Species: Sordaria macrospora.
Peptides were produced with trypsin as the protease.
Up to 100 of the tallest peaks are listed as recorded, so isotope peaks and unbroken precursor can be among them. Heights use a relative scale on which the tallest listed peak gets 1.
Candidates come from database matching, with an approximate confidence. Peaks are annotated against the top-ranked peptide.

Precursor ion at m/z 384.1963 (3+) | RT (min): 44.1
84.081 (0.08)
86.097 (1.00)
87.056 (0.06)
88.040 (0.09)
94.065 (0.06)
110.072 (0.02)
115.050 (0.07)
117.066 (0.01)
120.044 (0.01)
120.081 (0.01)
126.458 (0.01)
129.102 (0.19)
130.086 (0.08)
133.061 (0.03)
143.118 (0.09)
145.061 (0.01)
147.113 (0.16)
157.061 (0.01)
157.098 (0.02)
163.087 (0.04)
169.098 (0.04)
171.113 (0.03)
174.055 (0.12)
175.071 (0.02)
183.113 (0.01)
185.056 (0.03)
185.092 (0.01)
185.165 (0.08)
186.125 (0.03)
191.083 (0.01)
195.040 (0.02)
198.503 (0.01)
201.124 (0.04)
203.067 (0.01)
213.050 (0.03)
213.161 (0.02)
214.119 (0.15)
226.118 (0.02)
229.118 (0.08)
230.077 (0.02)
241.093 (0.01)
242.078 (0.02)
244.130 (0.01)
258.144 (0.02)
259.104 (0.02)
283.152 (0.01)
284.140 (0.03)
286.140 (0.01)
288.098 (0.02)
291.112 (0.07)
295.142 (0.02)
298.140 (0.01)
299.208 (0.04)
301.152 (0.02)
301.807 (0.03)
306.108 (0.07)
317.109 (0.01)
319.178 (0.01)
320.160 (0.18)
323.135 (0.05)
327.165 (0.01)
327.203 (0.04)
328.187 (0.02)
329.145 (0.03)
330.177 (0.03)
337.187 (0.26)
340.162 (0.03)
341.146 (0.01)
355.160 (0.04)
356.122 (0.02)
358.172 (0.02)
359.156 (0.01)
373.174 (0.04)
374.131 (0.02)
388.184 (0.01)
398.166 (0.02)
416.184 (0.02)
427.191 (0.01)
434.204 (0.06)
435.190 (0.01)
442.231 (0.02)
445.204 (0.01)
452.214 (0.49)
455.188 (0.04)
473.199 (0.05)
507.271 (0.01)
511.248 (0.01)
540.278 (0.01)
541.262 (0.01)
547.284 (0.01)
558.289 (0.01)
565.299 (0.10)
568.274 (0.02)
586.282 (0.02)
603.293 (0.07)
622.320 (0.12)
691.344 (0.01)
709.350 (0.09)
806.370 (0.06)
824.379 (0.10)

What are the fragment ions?
86.10 is immonium L/I, 452.21 is y3, 337.19 is y2, 129.10 is y1-H2O, 320.16 is y2-NH3, 147.11 is y1, 214.12 is b3, 622.32 is y5, 824.38 is y7, 565.30 is y4, 143.12 is internal-GI-CO, 709.35 is y6, 88.04 is immonium D, 84.08 is immonium K-NH3, 185.17 is internal-VI-CO, 229.12 is internal-ID, 130.09 is y1-NH3, 115.05 is b2, 306.11 is internal-DW(+3.99), 87.06 is a2, 434.20 is y3-H2O, 806.37 is y7-H2O, 299.21 is a4, 373.17 is internal-IDSG, 201.12 is internal-ID-CO, 327.20 is b4, 169.10 is y2^2+, 171.11 is internal-GI, 185.06 is internal-DS-H2O, 186.13 is a3, 213.16 is internal-VI, 568.27 is b7-H2O, 175.07 is internal-DS-CO, 442.23 is b5, 586.28 is b7, 157.10 is internal-GV, 328.19 is internal-VID, 258.14 is internal-SGI, 203.07 is internal-DS, 511.25 is b6-H2O, 283.15 is y4^2+, 145.06 is internal-SG, 435.19 is y3-NH3, 319.18 is y2-H2O, 558.29 is a7, 547.28 is y10^2+, 691.34 is y6-H2O, 286.14 is internal-GID, 117.07 is internal-SG-CO

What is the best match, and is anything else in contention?
1. GGVIDSGIDW(+3.99)K, 0.90

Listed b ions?
b2, b3, b4, b5 and b7.